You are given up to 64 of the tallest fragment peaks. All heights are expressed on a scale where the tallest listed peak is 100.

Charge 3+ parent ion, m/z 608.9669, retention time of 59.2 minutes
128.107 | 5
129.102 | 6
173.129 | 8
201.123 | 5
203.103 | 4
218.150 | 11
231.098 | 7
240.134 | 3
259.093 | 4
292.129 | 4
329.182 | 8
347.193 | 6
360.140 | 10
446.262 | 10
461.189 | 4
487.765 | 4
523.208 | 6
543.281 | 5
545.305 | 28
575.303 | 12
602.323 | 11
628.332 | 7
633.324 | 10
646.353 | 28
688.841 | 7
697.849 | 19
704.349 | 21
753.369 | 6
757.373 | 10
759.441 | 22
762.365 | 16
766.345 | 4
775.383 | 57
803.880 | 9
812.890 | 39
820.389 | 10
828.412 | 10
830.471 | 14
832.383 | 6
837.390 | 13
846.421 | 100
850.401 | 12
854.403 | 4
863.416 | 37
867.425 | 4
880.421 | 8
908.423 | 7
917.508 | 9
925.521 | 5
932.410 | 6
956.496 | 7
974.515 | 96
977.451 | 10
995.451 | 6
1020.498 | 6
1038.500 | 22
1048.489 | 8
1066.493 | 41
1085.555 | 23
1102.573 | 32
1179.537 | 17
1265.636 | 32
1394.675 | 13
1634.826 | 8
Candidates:
- VTTEEYQKAAEEVEAK, 99%
Modified residues: none; Elemental formula: C78H125N19O31; Precursor mass error: -0.0 ppm; Bonds covered: 14 of 15; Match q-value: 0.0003; Source protein: MICOS complex subunit Mic19 (Chchd3, Q9CRB9)
Fragment ions: 129.102 y1-H2O+, 173.129 a2+, 201.123 b2+, 203.103 int. TT, 218.150 y2+, 231.098 int. TE, 259.093 int. EE, 292.129 int. YQ, 329.182 y3-H2O+, 347.193 y3+, 360.140 int. TEE, 446.262 y4+, 461.189 int. TTEE, 487.765 y9++, 523.208 int. TEEY, 543.281 y10-NH3++, 575.303 y5+, 633.324 y11++, 688.841 y12-H2O++, 697.849 y12++, 704.349 y6+, 757.373 y7-H2O+, 762.365 y13++, 775.383 y7+, 803.880 y14-H2O++, 812.890 y14++, 828.412 y8-H2O+, 846.421 y8+, 854.403 y15-H2O++, 863.416 y15++, 956.496 y9-H2O+, 974.515 y9+, 1085.555 y10-NH3+, 1102.573 y10+, 1265.636 y11+, 1394.675 y12+

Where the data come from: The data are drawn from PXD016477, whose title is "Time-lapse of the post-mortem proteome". Origin (species): Mus musculus. Experimental condition: strain: CBB6F1; material: mandible (dentary); genotype: wild type; treatment: post-mortem at 21 °C; time: 24 h post-mortem. The digesting enzyme was trypsin. The mass spectrometer used for acquisition was Q Exactive.